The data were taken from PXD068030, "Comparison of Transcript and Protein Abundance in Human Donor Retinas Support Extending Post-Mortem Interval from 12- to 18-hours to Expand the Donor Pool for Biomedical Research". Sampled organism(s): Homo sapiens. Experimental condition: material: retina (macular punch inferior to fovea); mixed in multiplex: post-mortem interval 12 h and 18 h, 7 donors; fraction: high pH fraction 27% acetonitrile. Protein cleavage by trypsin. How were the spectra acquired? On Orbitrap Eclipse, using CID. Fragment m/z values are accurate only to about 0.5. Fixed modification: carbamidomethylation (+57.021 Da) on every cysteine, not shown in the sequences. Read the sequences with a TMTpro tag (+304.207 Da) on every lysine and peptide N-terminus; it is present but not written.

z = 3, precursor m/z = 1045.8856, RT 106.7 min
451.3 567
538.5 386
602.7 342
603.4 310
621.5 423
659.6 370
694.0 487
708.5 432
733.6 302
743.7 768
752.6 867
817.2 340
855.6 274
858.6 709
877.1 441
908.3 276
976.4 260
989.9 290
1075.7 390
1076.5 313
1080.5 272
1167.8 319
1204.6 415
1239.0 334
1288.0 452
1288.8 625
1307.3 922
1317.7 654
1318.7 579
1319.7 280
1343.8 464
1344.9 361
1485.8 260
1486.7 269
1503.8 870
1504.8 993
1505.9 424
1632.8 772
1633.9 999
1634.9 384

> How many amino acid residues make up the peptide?
Number of residues: 23.

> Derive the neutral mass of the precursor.
3134.635 Da; that is (m/z − 1.00728) times 3.

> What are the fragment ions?
y1 +K (451.3), y3 +GL (621.5), y4 +S (708.5), y5 +F (855.6), y9 (1319.7), y17^2+ (1080.5), b4 (733.6), b6 +QD (976.4), b9 +VEI (1317.7), b17^2+ (1075.7), y11-NH3 (1486.7), y11^2+ or b11^2+ (752.6), y12^2+ or b12^2+ (817.2), y8 or b8 (1204.6), b11-H2O or y11-H2O (1485.8), y11 or b11 (1503.8), y12 or b12 (1632.8), b9 13C (1318.7)

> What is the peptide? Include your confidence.
- TDLVQDVEISVEPSDAFMFSGLK (0.99)

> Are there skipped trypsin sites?
Missed sites: 0.

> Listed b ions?
b4, b6, b9 and b17.

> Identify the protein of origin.
Trafficking protein particle complex subunit 11 (TRAPPC11, Q7Z392), residues 1040 to 1062.

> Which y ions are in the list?
y1, y3, y4, y5, y9 and y17.